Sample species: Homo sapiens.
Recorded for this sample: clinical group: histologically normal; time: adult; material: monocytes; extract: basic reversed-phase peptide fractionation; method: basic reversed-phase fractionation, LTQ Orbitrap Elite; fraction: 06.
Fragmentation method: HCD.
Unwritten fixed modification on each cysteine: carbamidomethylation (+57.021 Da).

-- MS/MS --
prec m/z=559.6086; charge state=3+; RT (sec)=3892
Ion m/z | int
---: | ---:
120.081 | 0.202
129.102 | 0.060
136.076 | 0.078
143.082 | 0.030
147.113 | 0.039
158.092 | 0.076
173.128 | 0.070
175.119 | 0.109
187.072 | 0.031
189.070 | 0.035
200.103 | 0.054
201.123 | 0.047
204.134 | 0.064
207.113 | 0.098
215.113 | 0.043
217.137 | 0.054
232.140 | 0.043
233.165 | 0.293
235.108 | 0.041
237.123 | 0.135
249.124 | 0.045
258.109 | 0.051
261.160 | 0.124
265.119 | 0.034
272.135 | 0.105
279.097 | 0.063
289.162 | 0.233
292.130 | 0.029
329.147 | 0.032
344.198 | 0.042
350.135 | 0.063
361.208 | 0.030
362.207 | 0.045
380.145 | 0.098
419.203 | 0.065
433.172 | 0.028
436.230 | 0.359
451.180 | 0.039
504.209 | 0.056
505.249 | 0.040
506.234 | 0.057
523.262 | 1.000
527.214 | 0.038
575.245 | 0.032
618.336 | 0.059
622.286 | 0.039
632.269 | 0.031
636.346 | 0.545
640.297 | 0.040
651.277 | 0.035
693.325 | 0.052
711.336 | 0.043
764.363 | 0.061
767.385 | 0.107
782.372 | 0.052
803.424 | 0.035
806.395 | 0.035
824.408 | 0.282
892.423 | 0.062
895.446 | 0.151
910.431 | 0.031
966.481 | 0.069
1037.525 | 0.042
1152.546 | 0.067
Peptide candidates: {"LFTYDAAAGMLSFGGR": 0.99}
Elemental formula: C76H113N19O22S
Monoisotopic mass: 1675.8028 Da
Share of listed intensity explained: 92%
Bond coverage: 14 of 15
Protein: Actin-related protein 2/3 complex subunit 1B (ARPC1B, O15143)
Observed mass: 1675.804 Da
Stretches of unproven order: L1-F2
Matched peaks:
y(1)	175.119
y(2)	232.140
y(3)	289.162
y(4)	436.230
y(5)	523.262
y(6)	636.346
y(7)	767.385
y(8)	824.408
y(9)	895.446
y(10)	966.481
y(11)	1037.525
y(12)	1152.546
b(2)	261.160
b(3)	362.207
b(5)	640.297
b(6)	711.336
b(7)	782.372
b(9)	910.431
y(1)-NH3	158.092
y(2)-NH3	215.113
y(3)-NH3	272.135
y(4)-NH3	419.203
y(5)-H2O	505.249
y(5)-NH3	506.234
y(6)-H2O	618.336
y(8)-H2O	806.395
b(3)-H2O	344.198
b(5)-H2O	622.286
b(6)-H2O	693.325
b(7)-H2O	764.363
b(9)-H2O	892.423
a(2)	233.165
internal AA	143.082
internal LS-CO	173.128
internal DA	187.072
internal GM	189.070
internal AAG	200.103
internal LS	201.123
internal SF-CO	207.113
internal SF	235.108
internal TY-CO	237.123
internal FT	249.124
internal DAA	258.109
internal TY	265.119
internal YD	279.097
internal SFG	292.130
internal DAAA	329.147
internal YDA	350.135
internal TYD	380.145
internal TYDA	451.180
internal FTYD	527.214
immonium F	120.081
immonium Y	136.076